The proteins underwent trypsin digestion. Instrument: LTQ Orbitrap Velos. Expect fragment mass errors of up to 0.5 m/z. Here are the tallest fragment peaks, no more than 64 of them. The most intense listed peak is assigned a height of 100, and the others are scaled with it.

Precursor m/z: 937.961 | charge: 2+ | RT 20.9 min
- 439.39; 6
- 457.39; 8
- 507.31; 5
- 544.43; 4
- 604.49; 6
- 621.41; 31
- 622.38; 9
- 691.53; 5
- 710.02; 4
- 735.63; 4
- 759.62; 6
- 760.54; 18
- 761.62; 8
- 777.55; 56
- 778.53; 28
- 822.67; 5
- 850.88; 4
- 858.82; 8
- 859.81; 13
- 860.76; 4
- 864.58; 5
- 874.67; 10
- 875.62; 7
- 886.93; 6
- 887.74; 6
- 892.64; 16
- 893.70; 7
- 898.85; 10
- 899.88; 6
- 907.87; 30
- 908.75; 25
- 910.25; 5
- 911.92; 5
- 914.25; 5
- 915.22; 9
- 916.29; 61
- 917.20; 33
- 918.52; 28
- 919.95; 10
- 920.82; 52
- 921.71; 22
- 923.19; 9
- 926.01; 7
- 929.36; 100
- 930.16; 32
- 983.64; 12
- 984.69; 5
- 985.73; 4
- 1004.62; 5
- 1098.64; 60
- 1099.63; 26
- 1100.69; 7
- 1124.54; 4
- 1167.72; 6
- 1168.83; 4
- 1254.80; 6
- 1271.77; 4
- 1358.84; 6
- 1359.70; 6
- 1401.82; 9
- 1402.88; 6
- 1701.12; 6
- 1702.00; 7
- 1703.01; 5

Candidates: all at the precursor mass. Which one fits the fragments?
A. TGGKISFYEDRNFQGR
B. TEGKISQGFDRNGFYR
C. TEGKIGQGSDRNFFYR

TGGKISFYEDRNFQGR, labeled A. Matched b and y ion counts: 16 for A, 4 for B and 6 for C.

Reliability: near certain
Interpreted peaks: 507.31 y4, 621.41 y5, 777.55 y6, 892.64 y7, 710.02 y11++, 457.39 b5, 544.43 b6, 691.53 b7, 983.64 b9, 1098.64 b10, 1254.80 b11, 604.49 y5-NH3, 760.54 y6-NH3, 1004.62 y8-NH3, 1167.72 y9-NH3, 1401.82 y11-NH3, 439.39 b5-H2O, 929.36 parent-H2O++, 622.38 y5 isotope, 761.62 y6-NH3 isotope, 778.53 y6 isotope, 893.70 y7 isotope, 984.69 b9 isotope, 1099.63 b10 isotope, 1168.83 y9-NH3 isotope, 1402.88 y11-NH3 isotope